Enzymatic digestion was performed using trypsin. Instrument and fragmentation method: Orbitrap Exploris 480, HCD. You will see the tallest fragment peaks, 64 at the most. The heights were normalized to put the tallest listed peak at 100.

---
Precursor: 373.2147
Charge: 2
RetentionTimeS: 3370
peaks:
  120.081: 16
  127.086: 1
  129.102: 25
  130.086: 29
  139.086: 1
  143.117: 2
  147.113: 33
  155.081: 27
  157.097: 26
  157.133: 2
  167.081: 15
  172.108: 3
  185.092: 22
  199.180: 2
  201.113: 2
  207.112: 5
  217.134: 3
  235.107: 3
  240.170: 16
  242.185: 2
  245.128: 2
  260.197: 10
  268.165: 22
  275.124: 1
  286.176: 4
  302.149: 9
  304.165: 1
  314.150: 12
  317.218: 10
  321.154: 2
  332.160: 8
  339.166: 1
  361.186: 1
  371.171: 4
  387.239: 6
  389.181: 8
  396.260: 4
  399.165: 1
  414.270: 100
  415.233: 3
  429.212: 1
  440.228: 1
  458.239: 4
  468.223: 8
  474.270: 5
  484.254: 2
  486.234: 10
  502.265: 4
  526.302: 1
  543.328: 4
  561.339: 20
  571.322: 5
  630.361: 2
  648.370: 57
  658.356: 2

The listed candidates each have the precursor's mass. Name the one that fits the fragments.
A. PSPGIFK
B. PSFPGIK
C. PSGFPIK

B, i.e. PSFPGIK. Per candidate, the matched b and y ions number 5 for A, 10 for B and 7 for C.

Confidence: confident, 99%
Marked peaks: 414.270 y_4 | 648.370 y_6 | 147.113 y_1 | 130.086 y_1-NH3 | 155.081 internal PG | 157.097 a_2 | 129.102 y_1-H2O | 268.165 internal PGI | 185.092 b_2 | 561.339 y_5 | 120.081 imm(F) | 167.081 b_2-H2O | 314.150 b_3-H2O | 486.234 b_5 | 317.218 y_3 | 260.197 y_2 | 302.149 internal FPG | 389.181 internal SFPG | 332.160 b_3 | 468.223 b_5-H2O | 207.112 internal SF-CO | 458.239 a_5 | 396.260 y_4-H2O | 415.233 internal FPGI | 235.107 internal SF | 217.134 internal FP-CO | 245.128 internal FP | 242.185 y_2-H2O | 630.361 y_6-H2O | 304.165 a_3 | 429.212 b_4 | 127.086 internal PG-CO